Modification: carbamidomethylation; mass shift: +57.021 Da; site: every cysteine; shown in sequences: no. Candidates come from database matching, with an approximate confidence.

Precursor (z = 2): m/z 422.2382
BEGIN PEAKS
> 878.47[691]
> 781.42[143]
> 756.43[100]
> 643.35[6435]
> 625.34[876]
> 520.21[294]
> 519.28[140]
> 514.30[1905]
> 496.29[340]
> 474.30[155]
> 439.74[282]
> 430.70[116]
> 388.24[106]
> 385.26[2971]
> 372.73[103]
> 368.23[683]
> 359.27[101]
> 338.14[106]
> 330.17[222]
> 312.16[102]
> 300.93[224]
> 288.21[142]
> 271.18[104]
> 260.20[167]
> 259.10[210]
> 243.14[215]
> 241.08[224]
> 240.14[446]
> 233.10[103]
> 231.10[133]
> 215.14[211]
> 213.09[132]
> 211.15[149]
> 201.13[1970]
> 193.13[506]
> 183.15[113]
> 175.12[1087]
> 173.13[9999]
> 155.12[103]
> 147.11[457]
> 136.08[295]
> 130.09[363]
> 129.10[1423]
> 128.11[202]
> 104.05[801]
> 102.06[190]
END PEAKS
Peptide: SLEEPLR
Assignment confidence: confident
Other contenders: -
Elemental formula: C36H62N10O13
Matched intensity: 79%
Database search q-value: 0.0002
Neutral mass: 842.462 Da
Stretches of unproven order: none
Identified fragments: 175.12 = y1+ +R; 288.21 = y2+ +L; 385.26 = y3+ +P; 514.30 = y4+ +E; 643.35 = y5+ +E; 756.43 = y6+ +L; 201.13 = b2+ +SL; 330.17 = b3+ +E; 271.18 = y2-NH3+; 368.23 = y3-NH3+; 496.29 = y4-H2O+; 625.34 = y5-H2O+; 312.16 = b3-H2O+; 173.13 = a2+; 183.15 = internal PL-CO; 211.15 = internal PL; 215.14 = internal LE-CO; 231.10 = internal EE-CO; 241.08 = internal EE-H2O; 243.14 = internal LE; 259.10 = internal EE; 102.06 = imm. E

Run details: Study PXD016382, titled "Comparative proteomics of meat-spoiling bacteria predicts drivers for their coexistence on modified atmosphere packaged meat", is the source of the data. The sample: material: bacterial cells; medium: meat simulation medium; time: exponential growth phase. Digested with trypsin. The peptide ions were fragmented by HCD; the mass spectrometer was Q Exactive HF-X.